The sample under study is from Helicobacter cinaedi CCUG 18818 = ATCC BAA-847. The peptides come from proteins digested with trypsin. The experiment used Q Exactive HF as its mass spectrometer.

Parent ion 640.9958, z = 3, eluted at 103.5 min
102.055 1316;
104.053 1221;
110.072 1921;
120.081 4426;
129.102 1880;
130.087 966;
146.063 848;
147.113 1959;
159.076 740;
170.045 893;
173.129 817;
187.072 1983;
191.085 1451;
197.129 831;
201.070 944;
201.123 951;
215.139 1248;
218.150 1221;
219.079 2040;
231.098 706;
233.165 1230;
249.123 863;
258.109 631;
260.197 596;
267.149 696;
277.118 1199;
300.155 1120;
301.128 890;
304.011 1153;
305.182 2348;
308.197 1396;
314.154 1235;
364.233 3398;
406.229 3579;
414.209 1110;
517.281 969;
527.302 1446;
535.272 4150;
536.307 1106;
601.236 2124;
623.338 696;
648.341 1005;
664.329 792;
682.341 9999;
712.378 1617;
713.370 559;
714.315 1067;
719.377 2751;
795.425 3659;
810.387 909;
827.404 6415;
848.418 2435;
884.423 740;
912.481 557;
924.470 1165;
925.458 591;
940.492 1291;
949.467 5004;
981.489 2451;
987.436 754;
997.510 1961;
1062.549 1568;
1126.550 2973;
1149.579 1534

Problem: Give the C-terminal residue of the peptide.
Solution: Lysine, symbol K.

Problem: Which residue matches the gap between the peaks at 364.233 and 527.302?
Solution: Taking the difference yields 163.069, in agreement with tyrosine (Y), residue mass 163.063.

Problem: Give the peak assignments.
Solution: y1 +K at 147.113, y2 +A at 218.150, y3 +S at 305.182, y4 +T at 406.229, y5 +E at 535.272, y6 +F at 682.341, y7 +I at 795.425, y8 +E at 924.470, y9 +G at 981.489, b3 +ILH at 364.233, b4 +Y at 527.302, b6 +NA at 712.378, b7 +D at 827.404, b7++ at 414.209, b8 +L at 940.492, b9 +G at 997.510, b10 +E at 1126.550, y1-H2O at 129.102, y1-NH3 at 130.087, y2-NH3 at 201.123, y6-H2O at 664.329, SA internal at 159.076, AD internal at 187.072, ET internal at 231.098, FE-CO internal at 249.123, FE internal at 277.118, ADL internal at 300.155, HY internal at 301.128, imm. E at 102.055, imm. H at 110.072, imm. F at 120.081

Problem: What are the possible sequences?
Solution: ILHYNADLGEIFETSAK
Probability correct: 0.99
Runners-up: none found

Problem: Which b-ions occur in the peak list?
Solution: b3, b4, b6, b7, b8, b9 and b10.

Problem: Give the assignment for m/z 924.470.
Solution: The ion y8 gives the peak at m/z 924.470; it corresponds to the last 8 residues (EIFETSAK), charge 1+.

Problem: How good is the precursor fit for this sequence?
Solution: Against the calculated m/z of 640.9949, the error is +1.4 ppm.